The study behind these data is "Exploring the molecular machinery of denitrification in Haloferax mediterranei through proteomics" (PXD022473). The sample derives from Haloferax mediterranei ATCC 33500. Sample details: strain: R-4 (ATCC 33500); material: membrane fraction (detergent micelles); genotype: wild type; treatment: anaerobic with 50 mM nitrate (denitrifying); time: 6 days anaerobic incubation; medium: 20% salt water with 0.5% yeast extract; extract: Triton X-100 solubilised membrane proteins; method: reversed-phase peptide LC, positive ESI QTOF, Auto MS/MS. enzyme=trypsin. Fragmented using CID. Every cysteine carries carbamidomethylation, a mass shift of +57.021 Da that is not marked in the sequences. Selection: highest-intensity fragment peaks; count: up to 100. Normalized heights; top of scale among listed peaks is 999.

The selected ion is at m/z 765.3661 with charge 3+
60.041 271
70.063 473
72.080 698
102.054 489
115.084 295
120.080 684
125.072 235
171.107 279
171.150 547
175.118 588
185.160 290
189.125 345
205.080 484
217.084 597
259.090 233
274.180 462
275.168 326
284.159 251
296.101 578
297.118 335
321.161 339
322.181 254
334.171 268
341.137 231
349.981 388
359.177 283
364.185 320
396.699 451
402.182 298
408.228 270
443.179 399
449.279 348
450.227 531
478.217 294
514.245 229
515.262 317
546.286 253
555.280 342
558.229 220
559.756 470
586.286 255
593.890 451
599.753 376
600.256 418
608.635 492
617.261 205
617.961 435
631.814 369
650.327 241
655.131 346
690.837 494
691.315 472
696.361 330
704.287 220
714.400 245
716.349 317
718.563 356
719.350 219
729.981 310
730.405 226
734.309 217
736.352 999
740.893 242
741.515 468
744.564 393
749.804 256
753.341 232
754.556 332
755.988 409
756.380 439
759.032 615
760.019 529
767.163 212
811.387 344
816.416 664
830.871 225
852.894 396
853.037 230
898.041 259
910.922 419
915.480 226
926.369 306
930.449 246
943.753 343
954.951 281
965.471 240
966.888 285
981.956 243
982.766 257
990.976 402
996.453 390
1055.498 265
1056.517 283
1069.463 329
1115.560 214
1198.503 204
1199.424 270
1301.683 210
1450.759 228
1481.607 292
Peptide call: SPEEFSGEILAPPGLQETAQR + a potassium ion in place of a proton (+37.956 Da) (site open) - possible, 40%
Measured neutral mass: 2293.076 Da
Annotation: 70.063 imm. P, 102.054 imm. E, 120.080 imm. F, 175.118 y1+, 443.179 b4+, 736.352 y20+++, 990.976 y18++, 1055.498 y19++, 1198.503 b11+